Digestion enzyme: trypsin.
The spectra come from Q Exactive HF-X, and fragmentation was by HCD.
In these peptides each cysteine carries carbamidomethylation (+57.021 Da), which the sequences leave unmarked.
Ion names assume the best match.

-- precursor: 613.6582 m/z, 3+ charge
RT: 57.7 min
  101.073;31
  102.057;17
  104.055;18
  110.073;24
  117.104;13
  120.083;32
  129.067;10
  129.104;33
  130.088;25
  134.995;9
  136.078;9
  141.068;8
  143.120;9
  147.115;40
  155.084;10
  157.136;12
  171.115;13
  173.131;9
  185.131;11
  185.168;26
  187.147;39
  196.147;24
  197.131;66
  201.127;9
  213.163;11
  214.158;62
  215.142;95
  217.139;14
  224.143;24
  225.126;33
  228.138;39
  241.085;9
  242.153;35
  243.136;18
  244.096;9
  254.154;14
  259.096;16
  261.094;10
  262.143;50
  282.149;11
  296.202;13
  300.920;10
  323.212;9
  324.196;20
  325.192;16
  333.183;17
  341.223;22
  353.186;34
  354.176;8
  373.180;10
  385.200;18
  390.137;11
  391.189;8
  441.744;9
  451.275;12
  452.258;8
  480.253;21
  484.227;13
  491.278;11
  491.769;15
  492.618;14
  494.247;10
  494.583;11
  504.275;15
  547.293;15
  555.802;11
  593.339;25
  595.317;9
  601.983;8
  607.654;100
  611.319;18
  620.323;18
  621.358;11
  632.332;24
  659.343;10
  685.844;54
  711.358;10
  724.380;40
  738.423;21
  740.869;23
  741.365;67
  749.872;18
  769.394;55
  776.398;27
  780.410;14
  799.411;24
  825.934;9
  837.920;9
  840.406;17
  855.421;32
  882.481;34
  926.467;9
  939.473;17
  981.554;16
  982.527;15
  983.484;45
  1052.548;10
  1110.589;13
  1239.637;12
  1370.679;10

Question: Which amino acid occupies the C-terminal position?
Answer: Lysine, i.e. K.

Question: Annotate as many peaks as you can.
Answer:
- a1, 101.073
- imm(E), 102.057
- imm(M), 104.055
- imm(H), 110.073
- y1-H2O, 129.104
- y1-NH3, 130.088
- y1, 147.115
- int LV-CO, 185.168
- int LV, 213.163
- a2, 214.158
- int LE-CO, 215.142
- b2-H2O, 224.143
- b2-NH3, 225.126
- int VQ, 228.138
- int EE-H2O, 241.085
- b2, 242.153
- int LE, 243.136
- int EE, 259.096
- int ME, 261.094
- y2, 262.143
- b3-H2O, 323.212
- b3-NH3, 324.196
- b3, 341.223
- y3-H2O, 373.180
- y6^2+, 385.200
- int MEE, 390.137
- y3, 391.189
- y7^2+, 441.744
- b4-H2O, 451.275
- b4-NH3, 452.258
- y8^2+, 491.278
- y4, 504.275
- y9-NH3^2+, 547.293
- y9^2+, 555.802
- b10-H2O^2+, 595.317
- parent-H2O^3+, 607.654
- y10-H2O^2+, 611.319
- y10^2+, 620.323
- y5, 632.332
- b11-H2O^2+, 659.343
- y11^2+, 685.844
- b6-H2O, 711.358
- y12-H2O^2+, 740.869
- y12-NH3^2+, 741.365
- y12^2+, 749.872
- y6, 769.394
- b13-H2O^2+, 780.410
- y13^2+, 799.411
- b14-H2O^2+, 837.920
- b7-H2O, 840.406
- y7, 882.481
- b8-H2O, 939.473
- y8, 981.554
- b9-H2O, 1052.548
- y9, 1110.589
- y10, 1239.637
- y11, 1370.679

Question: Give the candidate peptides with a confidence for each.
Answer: QLVQMEEVIHQLEDK
Estimated confidence: almost certain